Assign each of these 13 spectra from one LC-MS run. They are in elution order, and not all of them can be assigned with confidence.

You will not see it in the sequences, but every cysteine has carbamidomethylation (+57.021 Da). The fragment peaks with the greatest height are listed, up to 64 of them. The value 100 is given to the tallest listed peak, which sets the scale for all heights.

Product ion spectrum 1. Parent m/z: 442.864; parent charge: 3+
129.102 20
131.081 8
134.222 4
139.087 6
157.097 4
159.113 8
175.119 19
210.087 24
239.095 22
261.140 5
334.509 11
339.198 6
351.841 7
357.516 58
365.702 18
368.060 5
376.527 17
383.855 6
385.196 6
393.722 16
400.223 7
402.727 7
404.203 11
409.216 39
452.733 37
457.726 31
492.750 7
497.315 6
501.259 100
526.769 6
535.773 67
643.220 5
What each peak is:
* 501.259 = y9++
* 535.773 = y10-H3PO4++
* 409.216 = y7++
* 452.733 = y8++
* 175.119 = y1
* 365.702 = y6++
* 334.509 = y9+++
* 131.081 = a2
* 492.750 = y9-NH3++
Interpretation: GTS(+79.97)PSSSSRPQR (0.98)

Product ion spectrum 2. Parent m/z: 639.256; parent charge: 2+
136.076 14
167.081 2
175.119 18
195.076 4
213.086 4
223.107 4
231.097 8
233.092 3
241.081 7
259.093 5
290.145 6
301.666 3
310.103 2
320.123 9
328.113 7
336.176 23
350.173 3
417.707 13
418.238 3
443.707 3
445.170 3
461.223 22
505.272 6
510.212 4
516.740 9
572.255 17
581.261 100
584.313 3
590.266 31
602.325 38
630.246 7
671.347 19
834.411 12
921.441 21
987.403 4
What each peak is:
* 602.325 = y5
* 590.266 = precursor-H3PO4++
* 336.176 = y6-H3PO4++
* 461.223 = y8-H3PO4++
* 921.441 = y8-H3PO4
* 671.347 = y6-H3PO4
* 175.119 = y1
* 136.076 = imm Y
* 417.707 = y7-H3PO4++
* 834.411 = y7-H3PO4
* 231.097 = a2
* 241.081 = b2-H2O
* 630.246 = precursor-H2O++
* 328.113 = b3-H2O
* 290.145 = y2
* 505.272 = y4
* 259.093 = b2
* 510.212 = y8++
* 584.313 = y5-H2O
* 418.238 = y3
* 301.666 = y5++
Interpretation: EESYS(+79.97)PSKDR (0.99)

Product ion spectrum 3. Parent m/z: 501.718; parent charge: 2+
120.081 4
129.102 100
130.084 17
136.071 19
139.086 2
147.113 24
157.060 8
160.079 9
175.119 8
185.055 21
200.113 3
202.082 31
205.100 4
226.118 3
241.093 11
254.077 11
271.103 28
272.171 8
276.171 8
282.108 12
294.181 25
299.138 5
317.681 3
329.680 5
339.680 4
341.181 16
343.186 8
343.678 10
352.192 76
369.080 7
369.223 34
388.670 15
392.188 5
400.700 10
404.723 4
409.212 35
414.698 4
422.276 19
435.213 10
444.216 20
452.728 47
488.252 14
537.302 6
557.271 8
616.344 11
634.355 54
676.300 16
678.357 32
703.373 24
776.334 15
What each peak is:
* 129.102 = y1-H2O
* 352.192 = y6-H3PO4++
* 634.355 = y5
* 452.728 = precursor-H3PO4++
* 409.212 = y7-H3PO4++
* 202.082 = b2
* 271.103 = b3-H3PO4
* 294.181 = y2
* 703.373 = y6-H3PO4
* 147.113 = y1
* 185.055 = b2-NH3
* 422.276 = y3
* 130.084 = y1-NH3
* 341.181 = int. PDK
* 488.252 = int. PDKF
* 616.344 = y5-H2O
* 276.171 = y2-H2O
* 369.080 = b3
* 537.302 = y4
* 120.081 = imm F
* 317.681 = y5++
Interpretation: SNS(+79.97)PDKFK (0.99)

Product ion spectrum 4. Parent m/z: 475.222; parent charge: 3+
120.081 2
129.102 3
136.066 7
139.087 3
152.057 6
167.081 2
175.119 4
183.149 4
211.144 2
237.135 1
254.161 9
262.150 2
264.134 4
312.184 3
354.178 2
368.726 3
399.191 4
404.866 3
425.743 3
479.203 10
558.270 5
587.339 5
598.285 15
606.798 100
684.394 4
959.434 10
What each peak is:
* 606.798 = y11-H3PO4++
* 479.203 = y4
* 959.434 = y9-H3PO4
* 254.161 = int. PR
* 558.270 = y10-H3PO4++
* 175.119 = y1
* 183.149 = a2
* 211.144 = b2
* 262.150 = y2
Interpretation: IPRPSVS(+79.97)QGCSR (0.60); alternatively IPRPS(+79.97)VSQGCSR (0.35)

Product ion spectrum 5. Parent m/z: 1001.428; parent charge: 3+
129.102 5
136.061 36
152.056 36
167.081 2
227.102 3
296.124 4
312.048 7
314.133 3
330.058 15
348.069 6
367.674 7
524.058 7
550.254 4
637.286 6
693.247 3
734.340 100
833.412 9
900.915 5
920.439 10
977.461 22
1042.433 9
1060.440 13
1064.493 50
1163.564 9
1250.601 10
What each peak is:
* 734.340 = y8
* 1064.493 = y12
* 977.461 = y11
* 1060.440 = b10
* 1250.601 = y14
* 920.439 = y10
* 1163.564 = y13
* 833.412 = y9
* 1042.433 = b10-H2O
* 367.674 = y8++
* 637.286 = y7
* 550.254 = y6
* 693.247 = int. PTTS(+79.97)PE
* 314.133 = b6-NH3++
* 227.102 = int. PE
Interpretation: EDKSPSEESAPTTS(+79.97)PESVSGSVPSSGSSGR (0.70); alternatively EDKSPSEESAPTT(+79.97)SPESVSGSVPSSGSSGR (0.10); alternatively EDKSPSEESAPT(+79.97)TSPESVSGSVPSSGSSGR (0.05); alternatively none of these (0.15)

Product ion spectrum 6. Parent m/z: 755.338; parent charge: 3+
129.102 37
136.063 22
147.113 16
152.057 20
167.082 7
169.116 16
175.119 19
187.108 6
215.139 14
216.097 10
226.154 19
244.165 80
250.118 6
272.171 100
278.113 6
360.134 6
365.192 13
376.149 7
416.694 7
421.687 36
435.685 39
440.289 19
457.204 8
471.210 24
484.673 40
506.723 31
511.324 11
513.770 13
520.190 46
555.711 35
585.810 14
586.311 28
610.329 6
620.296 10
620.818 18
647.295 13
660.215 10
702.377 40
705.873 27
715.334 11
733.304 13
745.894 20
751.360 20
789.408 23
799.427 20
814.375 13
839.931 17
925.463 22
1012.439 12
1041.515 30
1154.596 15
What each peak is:
* 244.165 = y2
* 520.190 = b9++
* 484.673 = b8++
* 435.685 = b8-H3PO4++
* 129.102 = y1-H2O
* 555.711 = b10++
* 506.723 = b10-H3PO4++
* 1041.515 = y9
* 226.154 = y2-H2O
* 440.289 = y4
* 147.113 = y1
* 1154.596 = y10
* 733.304 = b13++
* 1012.439 = b10-H3PO4
* 511.324 = y5
* 660.215 = b5
* 278.113 = b3-H3PO4
* 360.134 = int. CQA
Interpretation: (-17.03)-QS(+79.97)PFHGNHAAINQCQAPVPK (0.99)

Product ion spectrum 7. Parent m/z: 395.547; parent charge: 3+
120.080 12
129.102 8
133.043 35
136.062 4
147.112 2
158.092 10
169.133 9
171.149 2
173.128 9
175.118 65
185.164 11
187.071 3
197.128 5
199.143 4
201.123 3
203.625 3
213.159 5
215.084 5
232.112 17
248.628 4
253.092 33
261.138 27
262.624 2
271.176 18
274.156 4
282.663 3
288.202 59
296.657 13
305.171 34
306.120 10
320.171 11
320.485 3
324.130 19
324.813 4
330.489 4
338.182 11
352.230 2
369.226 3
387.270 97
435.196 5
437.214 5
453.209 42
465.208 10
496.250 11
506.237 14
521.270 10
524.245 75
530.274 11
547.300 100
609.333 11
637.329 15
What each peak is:
* 175.118 = y1
* 133.043 = imm C(cam)
* 305.171 = b5++
* 253.092 = b2-H2O
* 296.657 = b5-NH3++
* 496.250 = b4
* 609.333 = b5
* 158.092 = y1-NH3
* 248.628 = b4++
Interpretation: (+42.01)-MPPKLLCAGR (0.40); alternatively none of these (0.60)

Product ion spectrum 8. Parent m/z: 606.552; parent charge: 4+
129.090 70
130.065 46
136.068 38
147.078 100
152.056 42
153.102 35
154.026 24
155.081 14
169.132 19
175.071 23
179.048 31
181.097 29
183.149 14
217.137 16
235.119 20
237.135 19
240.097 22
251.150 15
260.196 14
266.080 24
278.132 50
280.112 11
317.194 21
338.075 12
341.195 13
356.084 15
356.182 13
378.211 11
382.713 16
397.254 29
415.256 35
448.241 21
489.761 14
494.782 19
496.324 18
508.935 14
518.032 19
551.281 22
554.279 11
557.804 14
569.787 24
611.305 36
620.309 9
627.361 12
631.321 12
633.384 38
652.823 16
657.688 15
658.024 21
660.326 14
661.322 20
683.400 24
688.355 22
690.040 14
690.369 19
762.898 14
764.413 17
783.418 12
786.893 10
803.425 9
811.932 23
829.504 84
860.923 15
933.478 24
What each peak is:
* 147.078 = a2
* 829.504 = y7
* 633.384 = y5
* 415.256 = y7++
* 397.254 = y3
* 683.400 = int. PLHVHV
* 175.071 = b2
* 658.024 = y17+++ isotope
* 317.194 = y5++
* 690.369 = y18+++ isotope
* 496.324 = y4
* 356.084 = b3
* 657.688 = y17+++
* 260.196 = y2
* 508.935 = y13+++
* 762.898 = y13++
* 690.040 = y18+++
* 338.075 = b3-H2O
* 803.425 = y14-H2O++
Interpretation: SST(+79.97)PPLHVHVDENTPVHVHIK (0.75); alternatively S(+79.97)STPPLHVHVDENTPVHVHIK (0.05); alternatively none of these (0.20)

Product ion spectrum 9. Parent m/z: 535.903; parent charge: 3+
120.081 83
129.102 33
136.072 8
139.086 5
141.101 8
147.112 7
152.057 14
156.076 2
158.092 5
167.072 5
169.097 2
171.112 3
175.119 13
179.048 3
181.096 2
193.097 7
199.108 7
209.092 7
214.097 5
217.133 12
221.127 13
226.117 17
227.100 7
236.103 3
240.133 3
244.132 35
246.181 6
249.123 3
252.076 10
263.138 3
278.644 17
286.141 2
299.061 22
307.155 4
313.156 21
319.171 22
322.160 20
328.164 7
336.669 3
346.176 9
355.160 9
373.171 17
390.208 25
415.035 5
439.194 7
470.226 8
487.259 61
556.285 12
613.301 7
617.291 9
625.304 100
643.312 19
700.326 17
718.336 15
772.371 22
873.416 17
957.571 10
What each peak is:
* 120.081 = imm F
* 487.259 = y5
* 390.208 = y4
* 319.171 = y3
* 322.160 = y7-H3PO4++
* 643.312 = y7-H3PO4
* 700.326 = b6-H2O
* 373.171 = b3
* 278.644 = y6-H3PO4++
* 226.117 = b2-H2O
* 718.336 = b6
* 175.119 = y1
* 221.127 = int. FT-CO
* 556.285 = y6-H3PO4
* 617.291 = b5
* 346.176 = int. PFT
* 355.160 = b3-H2O
* 470.226 = b4
* 141.101 = int. PA-CO
* 328.164 = int. PFT-H2O
* 227.100 = b2-NH3
* 158.092 = y1-NH3
* 249.123 = int. FT
* 169.097 = int. PA
Interpretation: DKEPFTFSS(+79.97)PASGR (0.98)

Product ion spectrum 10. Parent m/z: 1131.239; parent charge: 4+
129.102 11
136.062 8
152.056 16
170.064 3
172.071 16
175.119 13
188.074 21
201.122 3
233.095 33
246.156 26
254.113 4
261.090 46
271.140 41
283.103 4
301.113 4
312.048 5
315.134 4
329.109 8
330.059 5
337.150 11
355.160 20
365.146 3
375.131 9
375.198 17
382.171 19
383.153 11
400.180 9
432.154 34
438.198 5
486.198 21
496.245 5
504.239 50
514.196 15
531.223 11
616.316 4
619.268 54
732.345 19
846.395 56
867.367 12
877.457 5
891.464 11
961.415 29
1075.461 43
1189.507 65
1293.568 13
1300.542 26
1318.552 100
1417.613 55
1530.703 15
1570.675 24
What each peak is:
* 1318.552 = y11
* 1189.507 = y10
* 846.395 = y7
* 1417.613 = y12
* 619.268 = y5
* 504.239 = y4
* 261.090 = b2
* 1075.461 = y9
* 271.140 = int. NGV
* 432.154 = b4
* 233.095 = a2
* 961.415 = y8
* 1300.542 = y11-H2O
* 246.156 = y2
* 1570.675 = y27-H3PO4++
* 732.345 = y6
* 375.198 = y3
* 172.071 = int. NG
* 514.196 = b5-NH3
* 1530.703 = y13
* 175.119 = y1
* 531.223 = b5
* 375.131 = b3
* 400.180 = int. ENGV
* 283.103 = int. ENG-H2O
* 301.113 = int. ENG
* 201.122 = int. SL
Interpretation: MENGVLGNALEGVHVEEEEGEKT(+79.97)EDESLVENNDNIDEEAR (0.65); alternatively MENGVLGNALEGVHVEEEEGEKTEDES(+79.97)LVENNDNIDEEAR (0.25)

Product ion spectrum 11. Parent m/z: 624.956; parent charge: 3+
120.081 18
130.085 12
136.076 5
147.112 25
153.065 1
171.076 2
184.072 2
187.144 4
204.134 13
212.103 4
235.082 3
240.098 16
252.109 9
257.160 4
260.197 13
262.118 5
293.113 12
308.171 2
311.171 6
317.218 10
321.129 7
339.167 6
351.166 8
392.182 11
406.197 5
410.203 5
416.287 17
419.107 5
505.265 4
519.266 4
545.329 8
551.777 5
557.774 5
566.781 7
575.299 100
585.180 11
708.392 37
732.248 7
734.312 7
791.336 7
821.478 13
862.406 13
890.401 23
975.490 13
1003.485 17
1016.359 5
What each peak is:
* 708.392 = y6
* 147.112 = y1
* 120.081 = imm F
* 416.287 = y4
* 204.134 = y2
* 821.478 = y7
* 130.085 = y1-NH3
* 585.180 = b5-H2O
* 392.182 = int. YEV
* 317.218 = y3
* 252.109 = b2
* 545.329 = y5
* 321.129 = b3-H3PO4
* 732.248 = b6-H2O
* 136.076 = imm Y
* 419.107 = b3
* 406.197 = int. IYE
* 505.265 = int. IYEV
* 235.082 = b2-NH3
Interpretation: NHS(+79.97)PSFNSTIYEVIGK (0.99)

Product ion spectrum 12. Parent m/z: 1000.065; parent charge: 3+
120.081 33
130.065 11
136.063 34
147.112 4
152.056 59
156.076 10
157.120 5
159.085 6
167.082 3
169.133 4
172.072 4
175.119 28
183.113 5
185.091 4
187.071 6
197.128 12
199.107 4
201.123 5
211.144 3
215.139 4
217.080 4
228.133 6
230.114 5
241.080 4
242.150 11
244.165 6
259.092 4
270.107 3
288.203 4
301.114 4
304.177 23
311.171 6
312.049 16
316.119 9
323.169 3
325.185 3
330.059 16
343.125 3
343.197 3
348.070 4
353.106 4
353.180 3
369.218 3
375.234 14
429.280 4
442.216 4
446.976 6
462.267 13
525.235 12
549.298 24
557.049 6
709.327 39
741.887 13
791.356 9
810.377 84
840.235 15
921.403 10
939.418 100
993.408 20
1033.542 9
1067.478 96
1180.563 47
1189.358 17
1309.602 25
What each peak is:
* 939.418 = y8
* 1067.478 = y9
* 810.377 = y7
* 1180.563 = y10
* 709.327 = y6
* 120.081 = imm F
* 175.119 = y1
* 1309.602 = y11
* 549.298 = y5
* 304.177 = b2
* 1189.358 = b9
* 840.235 = b6
* 375.234 = y3
* 462.267 = y4
* 525.235 = y9-H2O++
* 242.150 = int. LQ
* 921.403 = y8-H2O
* 187.071 = int. GE
* 183.113 = int. LS-H2O
* 201.123 = int. LS
* 301.114 = int. NGE
* 241.080 = int. EE-H2O
* 288.203 = y2
* 259.092 = int. EE
* 172.072 = int. NG
Interpretation: RFS(+79.97)S(+79.97)SDFSDLSNGEELQETCSSSLR (0.45); alternatively RFS(+79.97)SS(+79.97)DFSDLSNGEELQETCSSSLR (0.25); alternatively RFSS(+79.97)S(+79.97)DFSDLSNGEELQETCSSSLR (0.20)

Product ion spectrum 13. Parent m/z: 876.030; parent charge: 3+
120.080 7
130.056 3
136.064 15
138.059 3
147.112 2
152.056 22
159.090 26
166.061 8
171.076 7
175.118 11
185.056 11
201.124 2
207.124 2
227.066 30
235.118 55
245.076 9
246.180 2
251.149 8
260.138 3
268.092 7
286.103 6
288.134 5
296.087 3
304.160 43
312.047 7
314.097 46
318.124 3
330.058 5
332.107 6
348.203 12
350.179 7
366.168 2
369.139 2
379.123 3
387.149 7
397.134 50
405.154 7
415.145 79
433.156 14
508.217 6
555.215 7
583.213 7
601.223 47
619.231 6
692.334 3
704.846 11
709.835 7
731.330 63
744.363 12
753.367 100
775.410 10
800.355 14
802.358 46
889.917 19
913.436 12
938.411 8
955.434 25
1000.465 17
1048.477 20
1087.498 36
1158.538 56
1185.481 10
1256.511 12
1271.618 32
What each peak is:
* 753.367 = y14-H3PO4++
* 415.145 = b4-H2O
* 731.330 = y6
* 1158.538 = y11-H3PO4
* 235.118 = int. PH
* 601.223 = b5-H2O
* 314.097 = b3-H2O
* 802.358 = y14++
* 304.160 = y2
* 1087.498 = y10-H3PO4
* 1271.618 = y12-H3PO4
* 227.066 = b2-H2O
* 159.090 = imm W
* 955.434 = y18-H3PO4++
* 1048.477 = y19-H3PO4++
* 889.917 = y17-H3PO4++
* 1000.465 = y9-H3PO4
* 433.156 = b4
* 800.355 = y7-H3PO4
* 1256.511 = y11
* 913.436 = y8-H3PO4
* 348.203 = int. PHL
* 704.846 = y13-H3PO4++
* 175.118 = y1
* 1185.481 = y10
* 245.076 = b2
* 251.149 = int. HL
* 332.107 = b3
* 619.231 = b5
* 288.134 = int. TW
* 318.124 = int. WM
* 260.138 = int. TW-CO
* 366.168 = y6++
* 207.124 = int. PH-CO
* 201.124 = int. SL
Interpretation: (+42.01)-SDSTWMSADPHLASSLS(+79.97)PSQDER (0.99)

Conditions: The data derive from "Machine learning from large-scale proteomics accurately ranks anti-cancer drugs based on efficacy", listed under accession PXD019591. Sample origin: Homo sapiens. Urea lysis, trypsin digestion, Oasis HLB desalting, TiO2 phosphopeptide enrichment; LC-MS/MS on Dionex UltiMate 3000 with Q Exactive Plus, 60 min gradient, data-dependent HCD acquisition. Sample conditions: material: cancer cell line. Peptides were generated by digestion with trypsin. MS instrument: Q Exactive Plus.